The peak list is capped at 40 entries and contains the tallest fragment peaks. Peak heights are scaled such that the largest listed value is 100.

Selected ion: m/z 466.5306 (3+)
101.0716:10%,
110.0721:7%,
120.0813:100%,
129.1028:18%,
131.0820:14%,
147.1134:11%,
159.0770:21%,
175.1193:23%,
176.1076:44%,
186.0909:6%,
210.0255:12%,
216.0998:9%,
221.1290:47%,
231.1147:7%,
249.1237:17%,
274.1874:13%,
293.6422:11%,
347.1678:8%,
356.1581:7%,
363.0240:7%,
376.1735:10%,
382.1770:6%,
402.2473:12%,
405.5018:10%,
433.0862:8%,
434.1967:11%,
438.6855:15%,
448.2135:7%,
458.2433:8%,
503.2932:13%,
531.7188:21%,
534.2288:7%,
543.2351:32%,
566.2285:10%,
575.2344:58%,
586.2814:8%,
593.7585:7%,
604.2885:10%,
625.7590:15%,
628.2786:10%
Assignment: FSTGETM(+15.99)GHSGDR
Confidence in the match: 0.70
Could also be: FTSGETM(+15.99)GHSGDR 0.25
The order of two neighbouring residues is in doubt.
Neutral mass: 1396.570 Da
Labelled peaks under the best match: y1 at 175.1193, y3 at 347.1678, y4 at 434.1967, y6 at 628.2786, y8++ at 438.6855, y10++ at 531.7188, y12++ at 625.7590, y12-CH4SO++ at 593.7585, imm H at 110.0721, imm F at 120.0813

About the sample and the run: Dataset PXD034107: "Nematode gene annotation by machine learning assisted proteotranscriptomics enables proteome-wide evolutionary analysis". Taxon: Caenorhabditis elegans. Proteotranscriptomics study combining RNA sequencing with mass spectrometry proteomics and machine learning quality control to improve gene annotations across many nematode species. Protein extracts from each species were separated by SDS-PAGE and each lane was cut into eight gel slices, which were measured separately. The sample: fraction: gel slice 7. Digestion was done with trypsin. Mass spectrometer Q Exactive, fragmentation HCD.